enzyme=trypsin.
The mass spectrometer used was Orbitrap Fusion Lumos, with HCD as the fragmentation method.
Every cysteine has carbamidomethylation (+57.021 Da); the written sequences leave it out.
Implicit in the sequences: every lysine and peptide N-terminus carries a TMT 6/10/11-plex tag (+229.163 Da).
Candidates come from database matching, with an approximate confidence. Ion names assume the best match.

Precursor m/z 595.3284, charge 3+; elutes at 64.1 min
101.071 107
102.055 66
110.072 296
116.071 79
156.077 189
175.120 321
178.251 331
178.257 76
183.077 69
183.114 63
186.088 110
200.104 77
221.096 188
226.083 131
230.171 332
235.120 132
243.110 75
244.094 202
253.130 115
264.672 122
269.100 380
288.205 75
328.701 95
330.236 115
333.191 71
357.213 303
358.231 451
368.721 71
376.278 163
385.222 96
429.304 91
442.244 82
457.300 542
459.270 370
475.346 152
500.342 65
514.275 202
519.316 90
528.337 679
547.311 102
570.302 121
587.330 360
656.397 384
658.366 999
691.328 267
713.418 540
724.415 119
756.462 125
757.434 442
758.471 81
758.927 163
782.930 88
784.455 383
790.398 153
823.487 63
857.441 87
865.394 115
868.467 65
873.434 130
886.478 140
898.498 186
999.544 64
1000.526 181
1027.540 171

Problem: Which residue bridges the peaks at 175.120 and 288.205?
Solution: gap=113.085; residue=leucine or isoleucine (L/I); residue mass=113.084

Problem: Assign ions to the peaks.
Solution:
- y1 +R, 175.12
- y2 +L, 288.21
- y4 +GN, 459.27
- y5 +Q, 587.33
- y6 +A, 658.37
- y7 +V, 757.43
- y8 +E, 886.48
- y9 +N, 1000.53
- b1 +Q, 358.23
- b2 +V, 457.30
- b3 +A, 528.34
- b4 +Q, 656.40
- b5 +G, 713.42
- b6 +A, 784.46
- b7 +N, 898.50
- b8 +E, 1027.54
- y3-NH3, 385.22
- y4-NH3, 442.24
- y5-NH3, 570.30
- y8-H2O, 868.47
- a1, 330.24
- a2, 429.30
- a3, 500.34
- a6, 756.46
- a8, 999.54
- internal QG, 186.09
- internal AQ, 200.10
- internal NE-H2O, 226.08
- internal GAN, 243.11
- internal NE, 244.09
- Imm-Q, 101.07
- Imm-E, 102.06
- cleaved tag, 230.17

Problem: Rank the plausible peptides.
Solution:
- QVAQGANEVAQGNLR, 0.99